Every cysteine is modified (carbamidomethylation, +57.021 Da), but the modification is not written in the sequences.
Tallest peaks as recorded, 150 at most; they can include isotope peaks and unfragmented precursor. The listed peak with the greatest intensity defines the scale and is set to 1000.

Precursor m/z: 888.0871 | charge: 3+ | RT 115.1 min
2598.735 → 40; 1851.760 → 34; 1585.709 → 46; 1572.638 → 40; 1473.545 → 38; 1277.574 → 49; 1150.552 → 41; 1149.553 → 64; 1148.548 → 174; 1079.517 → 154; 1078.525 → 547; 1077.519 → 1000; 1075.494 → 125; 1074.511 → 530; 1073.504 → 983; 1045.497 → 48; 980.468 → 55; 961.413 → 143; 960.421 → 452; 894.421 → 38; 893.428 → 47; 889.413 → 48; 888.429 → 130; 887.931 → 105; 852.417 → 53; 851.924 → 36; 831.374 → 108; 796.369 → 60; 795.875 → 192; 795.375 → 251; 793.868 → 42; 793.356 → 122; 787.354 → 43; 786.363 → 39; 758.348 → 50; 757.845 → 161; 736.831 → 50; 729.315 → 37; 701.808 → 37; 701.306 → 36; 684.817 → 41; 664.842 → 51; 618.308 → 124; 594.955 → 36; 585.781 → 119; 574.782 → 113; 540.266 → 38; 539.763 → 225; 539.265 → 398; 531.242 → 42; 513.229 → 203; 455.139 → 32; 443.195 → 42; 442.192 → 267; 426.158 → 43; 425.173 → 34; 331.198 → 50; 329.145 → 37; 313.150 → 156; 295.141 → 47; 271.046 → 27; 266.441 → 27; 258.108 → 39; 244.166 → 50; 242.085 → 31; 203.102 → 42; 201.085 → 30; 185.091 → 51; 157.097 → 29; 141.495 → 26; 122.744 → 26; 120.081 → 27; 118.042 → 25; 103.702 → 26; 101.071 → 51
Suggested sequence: ASCQRDLELPSQEAPSFQGTESPK 90%
Mods: only the fixed ones | Precursor error: +2.0 ppm | Explained intensity: 80% | Bonds covered: 11 of 23 | Species: Homo sapiens | Residues whose order the peaks leave open: A1-L7, S11-E13, F17-Q18, G19-E21, P23-K24
Marked peaks: 101.071 is Imm-Q | 120.081 is Imm-F | 157.097 is y3-H2O++ | 185.091 is internal-PS | 201.085 is internal-EA | 244.166 is y2+ | 258.108 is internal-QE | 295.141 is internal-PSQ-H2O | 313.150 is internal-PSQ | 329.145 is internal-QEA | 331.198 is y3+ | 442.192 is internal-PSQE | 443.195 is internal-PSQE M+1 | 513.229 is internal-PSQEA | 539.265 is y10++ | 539.763 is y10++ M+1 | 540.266 is y10++ M+2 | 574.782 is y11++ | 585.781 is b10++ | 618.308 is y6+ | 684.817 is b12-NH3++ | 757.845 is b13++ | 758.348 is b13++ M+1 | 786.363 is y15-H2O++ | 793.356 is b14++ | 795.375 is y15++ | 795.875 is y15++ M+1 | 796.369 is y15++ M+2 | 831.374 is b7+ | 851.924 is y16++ | 893.428 is y8+ | 960.421 is b8+ | 980.468 is y9+ | 1073.504 is b9+ | 1074.511 is b9+ M+1 | 1077.519 is y10+ | 1078.525 is y10+ M+1 | 1148.548 is y11+ | 1149.553 is y11+ M+1 | 1150.552 is y11+ M+2 | 1585.709 is b14+

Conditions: This one is from Homo sapiens. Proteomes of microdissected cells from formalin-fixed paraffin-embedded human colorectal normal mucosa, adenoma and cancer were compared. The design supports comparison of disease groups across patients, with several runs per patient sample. Digestion of the proteins employed trypsin. Frag. method: HCD.